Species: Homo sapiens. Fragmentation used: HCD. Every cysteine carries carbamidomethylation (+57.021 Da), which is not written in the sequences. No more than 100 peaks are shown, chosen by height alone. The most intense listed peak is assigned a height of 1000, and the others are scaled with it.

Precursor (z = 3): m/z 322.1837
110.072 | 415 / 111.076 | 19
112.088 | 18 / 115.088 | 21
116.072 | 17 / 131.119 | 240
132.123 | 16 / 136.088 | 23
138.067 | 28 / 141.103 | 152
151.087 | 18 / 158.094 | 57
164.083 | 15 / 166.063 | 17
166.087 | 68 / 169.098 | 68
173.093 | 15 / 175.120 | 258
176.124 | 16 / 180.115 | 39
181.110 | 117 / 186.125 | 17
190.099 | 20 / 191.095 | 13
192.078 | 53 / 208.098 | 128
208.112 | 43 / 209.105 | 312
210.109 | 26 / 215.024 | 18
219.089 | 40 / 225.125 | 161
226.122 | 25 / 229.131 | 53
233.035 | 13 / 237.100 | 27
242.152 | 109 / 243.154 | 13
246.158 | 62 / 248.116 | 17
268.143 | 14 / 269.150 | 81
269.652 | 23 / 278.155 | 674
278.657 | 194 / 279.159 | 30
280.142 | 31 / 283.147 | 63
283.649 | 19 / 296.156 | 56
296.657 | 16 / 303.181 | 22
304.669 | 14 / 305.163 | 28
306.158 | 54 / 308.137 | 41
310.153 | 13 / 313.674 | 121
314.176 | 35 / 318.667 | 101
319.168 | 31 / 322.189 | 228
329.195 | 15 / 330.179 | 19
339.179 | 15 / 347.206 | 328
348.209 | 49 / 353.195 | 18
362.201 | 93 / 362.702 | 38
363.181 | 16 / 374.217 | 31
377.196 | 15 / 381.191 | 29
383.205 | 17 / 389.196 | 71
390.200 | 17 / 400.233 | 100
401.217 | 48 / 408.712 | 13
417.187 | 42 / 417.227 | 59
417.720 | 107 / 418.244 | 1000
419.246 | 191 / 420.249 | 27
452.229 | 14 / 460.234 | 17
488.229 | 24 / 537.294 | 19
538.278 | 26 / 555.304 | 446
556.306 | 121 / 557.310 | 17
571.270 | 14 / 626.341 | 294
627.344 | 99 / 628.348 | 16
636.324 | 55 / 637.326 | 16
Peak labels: y4 (418.244); y5^2 (278.155); y5 (555.304); imm H (110.072); y3 (347.206); int AH (209.105); y6 (626.341); y1 (175.120); y5^2 13C (278.657); y4 13C (419.246); b2-NH3 (225.125); int PA-CO (141.103); y5 13C (556.306); y6^2 (313.674); int AH-CO (181.110); b2 (242.152); y8-NH3^2 (417.720); y4-H2O (400.233); y6 13C (627.344); y7^2 (362.201); y5-H2O^2 (269.150); int PA (169.098); y2 (246.158); y8-H2O^2 (417.227); y1-NH3 (158.094); int PAH (306.158); y2-NH3 (229.131); y3 13C (348.209); y4-NH3 (401.217); y7^2 13C (362.702); y6^2 13C (314.176); int AHA (280.142); y5^2 13C2 (279.159); int AHAT (381.191); y6-NH3^2 (305.163); y4 13C2 (420.249); y5-NH3 (538.278); int AH 13C (210.109); int QP (226.122); y5-H2O^2 13C (269.652); y5-H2O (537.294); imm H 13C (111.076); y3-NH3 (330.179); y7-H2O^2 (353.195); imm R-NH3 (112.088); y5 13C2 (557.310); y1 13C (176.124); y6 13C2 (628.348); y3-H2O (329.195); int AT (173.093); int PAHA (377.196); y6-H2O^2 (304.669); b2 13C (243.154); int HAT (310.153)
Top candidate: IQPAHATAR, probability 99%
Elemental formula: C41H69N15O12 | Calculated mass: 963.5250 Da | Precursor error: +4.4 ppm | Cleavages seen: 7 of 8 | Stretches of unproven order: I1-Q2